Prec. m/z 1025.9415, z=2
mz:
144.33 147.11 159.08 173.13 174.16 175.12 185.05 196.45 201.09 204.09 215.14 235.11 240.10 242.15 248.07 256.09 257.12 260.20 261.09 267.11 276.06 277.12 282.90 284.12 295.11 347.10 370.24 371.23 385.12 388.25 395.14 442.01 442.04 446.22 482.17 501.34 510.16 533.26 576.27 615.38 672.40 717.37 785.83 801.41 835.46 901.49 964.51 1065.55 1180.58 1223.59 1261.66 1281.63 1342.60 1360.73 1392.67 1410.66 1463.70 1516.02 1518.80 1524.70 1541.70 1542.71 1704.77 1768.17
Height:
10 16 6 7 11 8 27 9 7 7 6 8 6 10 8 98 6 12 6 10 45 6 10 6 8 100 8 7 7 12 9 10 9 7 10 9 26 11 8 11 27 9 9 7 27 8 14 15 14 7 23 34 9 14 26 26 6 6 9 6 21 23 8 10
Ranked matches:
* DC[Carbamidomethyl]AYMETDTEYGNLQLK (confidence 99%)
Mods: carbamidomethylation on C2
Formula: C86H131N21O33S2
Calculated monoisotopic mass: 2049.8660 Da
Matched intensity: 58%
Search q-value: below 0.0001
Source protein: protein-tyrosine-phosphatase (PTPN6, A0A671WLW3)
Protein positions: 525-541
Neutral mass: 2049.868 Da
Order not fixed by the main ion series: D1-C2
Marked peaks: {"347.10": "b(3)+", "276.06": "b(2)+", "1281.63": "y(11)+", "835.46": "y(7)+", "672.40": "y(6)+", "1410.66": "y(12)+", "510.16": "b(4)+", "1392.67": "y(12)-H2O+", "1542.71": "y(13)+ isotope", "1541.70": "y(13)+", "147.11": "y(1)+", "1065.55": "y(9)+", "1180.58": "y(10)+", "964.51": "y(8)+", "388.25": "y(3)+", "260.20": "y(2)+", "615.38": "y(5)+", "267.11": "int(YM-CO)", "242.15": "int(LQ)", "482.17": "a(4)+", "395.14": "int(C[Carbamidomethyl]AY)", "501.34": "y(4)+", "235.11": "int(AY)", "1704.77": "y(14)+", "295.11": "int(YM)", "370.24": "y(3)-H2O+", "248.07": "a(2)+", "371.23": "y(3)-NH3+", "1524.70": "y(13)-NH3+", "261.09": "int(ME)"}

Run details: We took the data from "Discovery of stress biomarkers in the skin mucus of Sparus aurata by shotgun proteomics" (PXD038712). Sample from Sparus aurata. Gilthead seabream were exposed to mild and more intense levels of different stressors (overcrowding, repeated net-handling, hypoxia) in triplicate tanks, with four fish per tank sampled. Skin mucus proteomes were profiled by shotgun proteomics to find minimally invasive stress biomarkers and stress-related pathway changes. Sample details: material: skin mucus; treatment: hypoxia. Digest: trypsin. Spectra were acquired on Q Exactive.